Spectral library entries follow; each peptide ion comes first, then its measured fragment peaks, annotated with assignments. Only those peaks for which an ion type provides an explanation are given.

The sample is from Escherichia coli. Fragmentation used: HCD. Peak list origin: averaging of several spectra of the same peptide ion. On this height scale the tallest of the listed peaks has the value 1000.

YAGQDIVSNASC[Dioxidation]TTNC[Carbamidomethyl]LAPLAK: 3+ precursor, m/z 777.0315
m/z:101.072 | rel:83 | assignment:imm. Q
m/z:129.103 | rel:258 | assignment:y1-18
m/z:130.087 | rel:208 | assignment:y1-17
m/z:136.076 | rel:563 | assignment:imm. Y
m/z:147.113 | rel:439 | assignment:y1
m/z:201.124 | rel:156 | assignment:y2-17
m/z:207.113 | rel:415 | assignment:a2
m/z:218.150 | rel:221 | assignment:y2
m/z:235.108 | rel:371 | assignment:b2
m/z:292.129 | rel:185 | assignment:b3
m/z:301.115 | rel:170 | assignment:int. GQD
m/z:372.152 | rel:93 | assignment:int. AGQD
m/z:420.189 | rel:84 | assignment:b4
m/z:425.129 | rel:211 | assignment:int. SC[Dioxidation]TT
m/z:428.287 | rel:1000 | assignment:y4
m/z:499.324 | rel:303 | assignment:y5
m/z:517.205 | rel:76 | assignment:b5-18
m/z:535.214 | rel:124 | assignment:b5
m/z:612.408 | rel:167 | assignment:y6
m/z:648.298 | rel:155 | assignment:b6
m/z:747.367 | rel:98 | assignment:b7
m/z:772.438 | rel:158 | assignment:y7
m/z:886.482 | rel:177 | assignment:y8
Confidence: 99%